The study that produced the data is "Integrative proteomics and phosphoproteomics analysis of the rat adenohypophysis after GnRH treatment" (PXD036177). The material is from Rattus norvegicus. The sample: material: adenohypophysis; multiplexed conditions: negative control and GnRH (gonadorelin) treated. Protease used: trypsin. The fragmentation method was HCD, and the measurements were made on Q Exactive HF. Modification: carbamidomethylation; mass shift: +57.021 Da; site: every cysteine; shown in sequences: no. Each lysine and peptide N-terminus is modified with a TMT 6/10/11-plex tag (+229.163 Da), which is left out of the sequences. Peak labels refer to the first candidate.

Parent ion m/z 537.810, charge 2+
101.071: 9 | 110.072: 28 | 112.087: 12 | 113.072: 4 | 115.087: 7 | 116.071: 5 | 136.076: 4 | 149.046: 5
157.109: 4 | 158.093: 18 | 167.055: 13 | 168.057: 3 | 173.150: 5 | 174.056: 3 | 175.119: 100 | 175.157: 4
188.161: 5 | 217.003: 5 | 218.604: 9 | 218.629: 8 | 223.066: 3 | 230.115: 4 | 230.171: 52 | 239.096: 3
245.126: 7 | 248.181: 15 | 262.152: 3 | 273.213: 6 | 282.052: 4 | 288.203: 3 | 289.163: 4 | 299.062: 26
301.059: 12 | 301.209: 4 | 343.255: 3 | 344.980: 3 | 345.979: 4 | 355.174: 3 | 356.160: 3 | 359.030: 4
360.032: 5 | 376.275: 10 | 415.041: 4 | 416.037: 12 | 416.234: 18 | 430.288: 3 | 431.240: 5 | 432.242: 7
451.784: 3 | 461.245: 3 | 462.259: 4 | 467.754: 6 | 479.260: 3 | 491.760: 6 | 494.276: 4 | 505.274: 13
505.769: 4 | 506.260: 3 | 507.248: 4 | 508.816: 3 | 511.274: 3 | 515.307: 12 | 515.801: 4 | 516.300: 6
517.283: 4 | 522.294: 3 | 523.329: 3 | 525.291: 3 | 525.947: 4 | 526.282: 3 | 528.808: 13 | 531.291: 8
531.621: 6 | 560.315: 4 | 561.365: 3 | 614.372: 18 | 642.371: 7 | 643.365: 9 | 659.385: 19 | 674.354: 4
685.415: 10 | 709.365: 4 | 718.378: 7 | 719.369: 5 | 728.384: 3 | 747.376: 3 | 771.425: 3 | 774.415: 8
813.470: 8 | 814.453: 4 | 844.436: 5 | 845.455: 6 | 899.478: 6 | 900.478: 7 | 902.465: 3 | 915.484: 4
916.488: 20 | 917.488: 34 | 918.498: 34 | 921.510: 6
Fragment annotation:
175.12	y1
262.15	y2
461.25	y4
560.32	y5
659.39	y6
774.42	y7
301.21	b1
416.23	b2
515.31	b3
614.37	b4
685.42	b5
813.47	b6
157.11	y1-H2O
158.09	y1-NH3
245.13	y2-NH3
273.21	a1
528.81	prec-H2O++
101.07	immonium Q
112.09	immonium R-NH3
230.17	cleaved tag
Interpretation: ADVVAQSR (0.99)
Modified residues: only the fixed ones | Formula: C42[13C]4H80N13[15N]O15 | Theoretical neutral mass: 1073.6032 Da | Backbone bonds with an ion: 7 of 7 | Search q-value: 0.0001 | Observed mass: 1073.605 Da | Order taken from the database: none